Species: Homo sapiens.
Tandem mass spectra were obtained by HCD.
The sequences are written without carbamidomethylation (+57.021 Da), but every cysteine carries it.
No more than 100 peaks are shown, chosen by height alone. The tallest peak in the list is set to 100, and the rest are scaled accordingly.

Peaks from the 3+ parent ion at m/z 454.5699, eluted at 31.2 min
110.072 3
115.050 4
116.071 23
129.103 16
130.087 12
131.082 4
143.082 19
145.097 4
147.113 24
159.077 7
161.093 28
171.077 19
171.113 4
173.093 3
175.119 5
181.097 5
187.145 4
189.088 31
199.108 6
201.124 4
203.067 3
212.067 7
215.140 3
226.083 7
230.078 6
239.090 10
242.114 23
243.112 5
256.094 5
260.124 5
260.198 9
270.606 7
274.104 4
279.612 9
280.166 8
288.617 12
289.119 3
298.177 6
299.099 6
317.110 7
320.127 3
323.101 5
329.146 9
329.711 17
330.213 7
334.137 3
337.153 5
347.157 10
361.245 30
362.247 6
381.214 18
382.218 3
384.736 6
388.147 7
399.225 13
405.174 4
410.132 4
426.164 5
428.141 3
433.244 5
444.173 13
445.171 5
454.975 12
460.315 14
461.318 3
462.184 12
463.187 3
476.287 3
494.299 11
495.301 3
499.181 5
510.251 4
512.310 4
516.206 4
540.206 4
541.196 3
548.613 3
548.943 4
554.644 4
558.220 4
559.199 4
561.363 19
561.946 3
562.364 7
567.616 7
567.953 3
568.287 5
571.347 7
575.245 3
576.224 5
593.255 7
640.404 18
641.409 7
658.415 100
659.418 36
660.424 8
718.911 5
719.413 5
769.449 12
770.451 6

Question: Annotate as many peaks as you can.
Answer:
| m/z | ion |
|---|---|
| 658.415 | y6 |
| 659.418 | y6 isotope |
| 189.088 | b2 |
| 361.245 | y3 |
| 161.093 | a2 |
| 147.113 | y1 |
| 242.114 | b3-H2O |
| 171.077 | b2-H2O |
| 561.363 | y5 |
| 640.404 | y6-H2O |
| 329.711 | y6++ |
| 129.103 | y1-H2O |
| 460.315 | y4 |
| 399.225 | internal-PTVT |
| 444.173 | b5-H2O |
| 462.184 | b5 |
| 769.449 | y7-NH3 |
| 130.087 | y1-NH3 |
| 347.157 | b4 |
| 329.146 | b4-H2O |
| 260.198 | y2 |
| 660.424 | y6 2nd isotope |
| 280.166 | internal-PTV-H2O |
| 330.213 | y6++ isotope |
| 317.110 | internal-SDN |
| 388.147 | internal-ASDN |
| 641.409 | y6-H2O isotope |
| 562.364 | y5 isotope |
| 159.077 | internal-AS |
| 199.108 | internal-PT |
| 299.099 | internal-SDN-H2O |
| 298.177 | internal-PTV |
| 770.451 | y7-NH3 isotope |
| 230.078 | internal-DN |
| 362.247 | y3 isotope |
| 384.736 | y7-H2O++ |
| 260.124 | b3 |
| 576.224 | b6 |
| 256.094 | internal-ASD-H2O |
| 445.171 | internal-SDNQ |
| 181.097 | internal-PT-H2O |
| 131.082 | internal-AS-CO |
| 274.104 | internal-ASD |
| 559.199 | b6-NH3 |
| 558.220 | b6-H2O |
| 201.124 | internal-TV |
| 512.310 | internal-PTVTI |
| 145.097 | internal-TA-CO |
| 171.113 | internal-PT-CO |
| 187.145 | internal-TI-CO |
| 215.140 | internal-TI |
| 203.067 | internal-SD |
| 173.093 | internal-TA |
| 463.187 | b5 isotope |
| 461.318 | y4 isotope |

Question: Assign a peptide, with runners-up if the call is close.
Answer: STASDNQPTVTIK
P(correct): 0.99

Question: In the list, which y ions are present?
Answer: y1, y2, y3, y4, y5 and y6.

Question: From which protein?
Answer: Endoplasmic reticulum chaperone BiP (HSPA5, P11021), residues 452 to 464.